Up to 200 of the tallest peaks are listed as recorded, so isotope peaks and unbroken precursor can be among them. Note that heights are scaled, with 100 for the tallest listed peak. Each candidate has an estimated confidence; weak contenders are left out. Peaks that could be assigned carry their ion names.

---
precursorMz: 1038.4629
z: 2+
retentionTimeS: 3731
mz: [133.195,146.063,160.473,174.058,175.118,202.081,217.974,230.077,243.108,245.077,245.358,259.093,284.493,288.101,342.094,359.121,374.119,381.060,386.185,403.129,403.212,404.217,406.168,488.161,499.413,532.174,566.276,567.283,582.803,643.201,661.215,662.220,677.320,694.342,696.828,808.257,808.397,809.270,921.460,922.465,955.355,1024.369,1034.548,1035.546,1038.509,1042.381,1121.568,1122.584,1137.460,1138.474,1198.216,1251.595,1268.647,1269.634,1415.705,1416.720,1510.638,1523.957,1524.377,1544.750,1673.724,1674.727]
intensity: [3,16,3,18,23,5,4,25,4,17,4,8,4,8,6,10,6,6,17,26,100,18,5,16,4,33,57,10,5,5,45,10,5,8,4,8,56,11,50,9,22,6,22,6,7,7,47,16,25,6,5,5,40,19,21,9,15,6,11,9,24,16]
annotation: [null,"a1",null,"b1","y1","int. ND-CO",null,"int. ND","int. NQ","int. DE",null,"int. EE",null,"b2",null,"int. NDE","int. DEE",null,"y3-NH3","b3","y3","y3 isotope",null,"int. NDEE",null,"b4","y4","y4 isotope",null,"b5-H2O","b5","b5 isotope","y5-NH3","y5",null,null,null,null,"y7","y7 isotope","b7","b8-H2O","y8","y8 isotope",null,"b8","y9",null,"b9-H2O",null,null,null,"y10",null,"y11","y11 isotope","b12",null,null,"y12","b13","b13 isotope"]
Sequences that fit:
1. [Acetyl]-MNDEEFFSLLNQYPMR (very strong)
PTMs: acetylation on the N-terminus
Elemental formula: C92H134N22O29S2
Calculated mass: 2074.9128 Da
Precursor mass error: -0.8 ppm
Intensity explained: 81%
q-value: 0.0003
From protein: Putative uncharacterized protein DDB_G0289159 (DDB_G0289159, Q54HX2)
Location: 1-16
Observed mass: 2074.911 Da
Residues whose order the peaks leave open: L10-N11, P14-M15

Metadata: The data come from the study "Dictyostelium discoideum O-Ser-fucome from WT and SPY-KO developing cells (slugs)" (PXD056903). The origin of the sample is Dictyostelium discoideum. Digestion: trypsin. Fragmentation: HCD; instrument: Q Exactive Plus.